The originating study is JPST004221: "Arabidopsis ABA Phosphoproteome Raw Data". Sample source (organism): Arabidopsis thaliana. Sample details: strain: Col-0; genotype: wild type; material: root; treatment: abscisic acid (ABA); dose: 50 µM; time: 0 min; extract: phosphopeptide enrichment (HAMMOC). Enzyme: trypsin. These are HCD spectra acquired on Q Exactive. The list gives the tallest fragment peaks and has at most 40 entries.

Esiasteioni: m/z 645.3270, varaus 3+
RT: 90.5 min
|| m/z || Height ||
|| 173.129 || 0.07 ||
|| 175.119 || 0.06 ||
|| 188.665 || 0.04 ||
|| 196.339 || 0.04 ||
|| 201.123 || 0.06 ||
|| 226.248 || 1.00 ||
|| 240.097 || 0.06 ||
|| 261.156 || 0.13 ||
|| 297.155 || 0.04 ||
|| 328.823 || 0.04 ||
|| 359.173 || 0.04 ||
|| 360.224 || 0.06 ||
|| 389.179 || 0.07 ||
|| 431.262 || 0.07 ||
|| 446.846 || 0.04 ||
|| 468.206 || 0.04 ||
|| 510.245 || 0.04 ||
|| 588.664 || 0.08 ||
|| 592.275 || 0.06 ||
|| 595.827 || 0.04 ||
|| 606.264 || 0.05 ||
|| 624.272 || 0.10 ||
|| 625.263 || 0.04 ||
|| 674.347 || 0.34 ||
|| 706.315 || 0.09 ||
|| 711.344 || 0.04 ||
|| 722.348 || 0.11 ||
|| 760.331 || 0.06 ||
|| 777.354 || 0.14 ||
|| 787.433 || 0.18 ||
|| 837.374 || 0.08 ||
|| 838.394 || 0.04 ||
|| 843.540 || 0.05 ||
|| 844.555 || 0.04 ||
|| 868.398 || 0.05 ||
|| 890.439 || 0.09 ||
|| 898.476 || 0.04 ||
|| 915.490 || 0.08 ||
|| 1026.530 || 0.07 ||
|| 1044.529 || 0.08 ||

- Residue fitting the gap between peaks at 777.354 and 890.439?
  Between the peaks lies a gap of 113.085, matching leucine or isoleucine (L/I), for which the residue mass is 113.084.

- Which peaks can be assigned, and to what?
  - y6, 674.347
- y7, 787.433
- b7, 777.354
- y2, 261.156
- b8, 890.439
- b6, 706.315
- y8, 915.490
- y9, 1044.529
- a2, 173.129
- y4, 431.262
- y9-H2O, 1026.530
- b2, 201.123
- y3, 360.224
- b7-NH3, 760.331
- b5, 592.275
- b3-H2O, 297.155

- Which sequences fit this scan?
  VTNYNNALEQLDQAVNK [99%]

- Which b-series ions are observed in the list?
  b2, b5, b6, b7 and b8.

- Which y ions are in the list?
  y2, y3, y4, y6, y7, y8 and y9.